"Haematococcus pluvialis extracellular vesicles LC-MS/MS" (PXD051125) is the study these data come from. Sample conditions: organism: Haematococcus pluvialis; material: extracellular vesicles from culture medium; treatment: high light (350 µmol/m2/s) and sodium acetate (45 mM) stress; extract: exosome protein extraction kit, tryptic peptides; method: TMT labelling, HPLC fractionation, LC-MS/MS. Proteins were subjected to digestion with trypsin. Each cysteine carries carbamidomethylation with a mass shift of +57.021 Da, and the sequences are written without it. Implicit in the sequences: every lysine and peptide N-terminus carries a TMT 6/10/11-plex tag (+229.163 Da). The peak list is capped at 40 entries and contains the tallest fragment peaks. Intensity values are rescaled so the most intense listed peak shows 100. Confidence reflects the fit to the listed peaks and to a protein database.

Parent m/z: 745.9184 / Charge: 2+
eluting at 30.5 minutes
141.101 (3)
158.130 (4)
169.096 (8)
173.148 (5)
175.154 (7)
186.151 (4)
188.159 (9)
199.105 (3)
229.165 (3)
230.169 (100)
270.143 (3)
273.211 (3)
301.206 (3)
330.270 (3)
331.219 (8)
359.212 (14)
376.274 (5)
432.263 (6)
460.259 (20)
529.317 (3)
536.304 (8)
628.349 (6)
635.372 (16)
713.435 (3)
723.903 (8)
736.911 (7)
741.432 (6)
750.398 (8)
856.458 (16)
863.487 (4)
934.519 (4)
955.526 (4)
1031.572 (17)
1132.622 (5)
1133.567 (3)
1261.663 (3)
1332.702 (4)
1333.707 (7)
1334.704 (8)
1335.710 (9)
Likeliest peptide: ETPAIDVCK, almost certain, 99%
Modifications: only the fixed ones | Formula: C59[13C]8H113N13[15N]2O20S | Monoisotopic mass: 1489.8216 Da | Error: +0.4 ppm | Explained intensity: 77% | Cleavages seen: 8 of 8 | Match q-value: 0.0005 | Neutral mass: 1489.822 Da
Assigned peaks:
- 376.274: y(1)
- 536.304: y(2)
- 635.372: y(3)
- 750.398: y(4)
- 863.487: y(5)
- 934.519: y(6)
- 1031.572: y(7)
- 1132.622: y(8)
- 359.212: b(1)
- 460.259: b(2)
- 628.349: b(4)
- 741.432: b(5)
- 856.458: b(6)
- 955.526: b(7)
- 331.219: a(1)
- 432.263: a(2)
- 529.317: a(3)
- 713.435: a(5)
- 736.911: prec-H2O++
- 141.101: internal PA-CO
- 169.096: internal PA
- 199.105: internal TP
- 270.143: internal TPA
- 230.169: whole tag